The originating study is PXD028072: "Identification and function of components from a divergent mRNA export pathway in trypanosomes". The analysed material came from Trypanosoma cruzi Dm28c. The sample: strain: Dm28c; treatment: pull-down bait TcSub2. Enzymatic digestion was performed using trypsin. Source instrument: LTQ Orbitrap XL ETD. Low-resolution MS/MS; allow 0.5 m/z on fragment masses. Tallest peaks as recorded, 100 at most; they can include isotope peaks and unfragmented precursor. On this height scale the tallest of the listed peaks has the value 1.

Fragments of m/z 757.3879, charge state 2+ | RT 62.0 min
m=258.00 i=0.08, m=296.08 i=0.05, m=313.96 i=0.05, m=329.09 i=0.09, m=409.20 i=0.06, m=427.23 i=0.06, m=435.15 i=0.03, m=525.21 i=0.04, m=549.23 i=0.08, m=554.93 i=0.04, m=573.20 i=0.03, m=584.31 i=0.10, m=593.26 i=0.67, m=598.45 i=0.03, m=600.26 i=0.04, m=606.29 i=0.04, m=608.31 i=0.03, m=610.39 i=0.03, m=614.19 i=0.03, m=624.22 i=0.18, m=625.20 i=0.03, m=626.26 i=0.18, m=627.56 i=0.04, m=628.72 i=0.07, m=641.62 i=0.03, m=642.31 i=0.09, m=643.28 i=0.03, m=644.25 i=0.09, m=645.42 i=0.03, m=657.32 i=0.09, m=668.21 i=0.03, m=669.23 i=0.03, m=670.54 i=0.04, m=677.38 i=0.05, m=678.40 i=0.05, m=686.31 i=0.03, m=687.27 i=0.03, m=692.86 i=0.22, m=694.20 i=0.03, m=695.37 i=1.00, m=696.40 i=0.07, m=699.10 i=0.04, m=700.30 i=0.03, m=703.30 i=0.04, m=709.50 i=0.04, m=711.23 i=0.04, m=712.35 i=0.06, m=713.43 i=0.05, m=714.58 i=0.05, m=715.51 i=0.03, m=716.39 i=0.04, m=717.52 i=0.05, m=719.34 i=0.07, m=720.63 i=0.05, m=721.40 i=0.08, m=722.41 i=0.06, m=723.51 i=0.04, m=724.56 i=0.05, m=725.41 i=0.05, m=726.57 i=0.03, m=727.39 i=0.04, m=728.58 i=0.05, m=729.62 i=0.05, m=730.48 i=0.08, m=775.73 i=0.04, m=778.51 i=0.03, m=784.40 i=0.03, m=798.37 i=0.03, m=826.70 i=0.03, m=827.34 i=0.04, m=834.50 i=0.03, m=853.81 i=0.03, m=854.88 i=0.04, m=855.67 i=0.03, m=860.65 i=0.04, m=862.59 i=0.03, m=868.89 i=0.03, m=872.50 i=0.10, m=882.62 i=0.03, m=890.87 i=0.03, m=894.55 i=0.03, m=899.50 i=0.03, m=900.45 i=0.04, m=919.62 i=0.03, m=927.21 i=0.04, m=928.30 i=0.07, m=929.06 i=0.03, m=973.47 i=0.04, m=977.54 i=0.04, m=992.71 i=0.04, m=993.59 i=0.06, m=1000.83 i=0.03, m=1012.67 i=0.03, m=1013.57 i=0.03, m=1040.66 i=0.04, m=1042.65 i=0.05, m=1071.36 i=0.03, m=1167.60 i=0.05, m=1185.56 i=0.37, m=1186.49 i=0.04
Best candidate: (ac)-SAGAPDTLPLNLM(ox)R
Confidence: 0.98
Modified residues: acetylation on the N-terminus and oxidation on M13 | Elemental formula: C64H108N18O22S | Calculated monoisotopic mass: 1512.7606 Da | Mass error: +0.4 ppm | Backbone bonds with an ion: 8 of 13 | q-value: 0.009 | Precursor neutral mass: 1512.761 Da | Order not shown by the fragments: P5-D6, L8-L10, L12-R14
Interpreted peaks: {"258.00": "b3", "329.09": "b4", "435.15": "y3", "549.23": "y4", "584.31": "y10-H2O²⁺", "593.26": "y10²⁺", "624.22": "b7-H2O", "625.20": "b7-H2O 13C", "642.31": "b7", "643.28": "b7 13C", "644.25": "y5-H2O", "645.42": "y5-H2O 13C", "657.32": "y12²⁺", "692.86": "y13²⁺", "872.50": "y7", "973.47": "y8", "1167.60": "y10-H2O", "1185.56": "y10", "1186.49": "y10 13C"}